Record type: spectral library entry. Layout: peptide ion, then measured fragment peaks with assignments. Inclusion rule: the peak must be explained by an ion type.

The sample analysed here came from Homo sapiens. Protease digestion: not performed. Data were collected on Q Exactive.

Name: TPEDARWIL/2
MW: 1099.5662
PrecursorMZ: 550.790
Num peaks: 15
132.102 12 y_1
171.113 11 a_2
199.108 15 b_2
342.131 3 int PED
428.700 6 b_7^2
491.260 5 y_8-H2O^2
541.784 6 precursor-H2O^2
658.402 27 y_5
670.315 5 b_6
755.343 5 int PEDARW
773.428 43 y_6
884.456 8 y_7-H2O
902.471 70 y_7
969.480 6 b_8
999.520 100 y_8
Estimated confidence: firm, 99%

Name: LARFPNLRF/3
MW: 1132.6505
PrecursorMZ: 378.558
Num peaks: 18
120.078 3 imm(F)
157.134 1 a_2
166.086 2 y_1
228.146 1 int AR
322.188 1 y_2
341.227 3 b_3
375.215 2 int ARF
435.271 3 y_3
460.301 1 a_4
488.302 4 b_4
549.312 5 y_4
646.365 5 y_5
699.393 1 b_6
793.440 4 y_6
932.511 4 y_7-NH3
949.535 13 y_7
1003.548 14 y_8-NH3
1020.573 100 y_8
Estimated confidence: firm, 99%

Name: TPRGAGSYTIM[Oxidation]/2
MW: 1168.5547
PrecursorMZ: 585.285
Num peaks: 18
136.076 5 imm(Y)
166.053 89 y_1
215.139 6 y_2-CH4SO
279.137 31 y_2
311.183 3 int PRG
380.185 4 y_3
540.287 4 b_6
609.308 3 b_7-H2O
627.322 11 b_7
762.389 16 a_8
772.369 11 b_8-H2O
790.384 33 b_8
863.435 24 a_9
873.421 93 b_9-H2O
891.432 100 b_9
976.521 80 a_10
986.503 8 b_10-H2O
1004.518 71 b_10
Estimated confidence: firm, 99%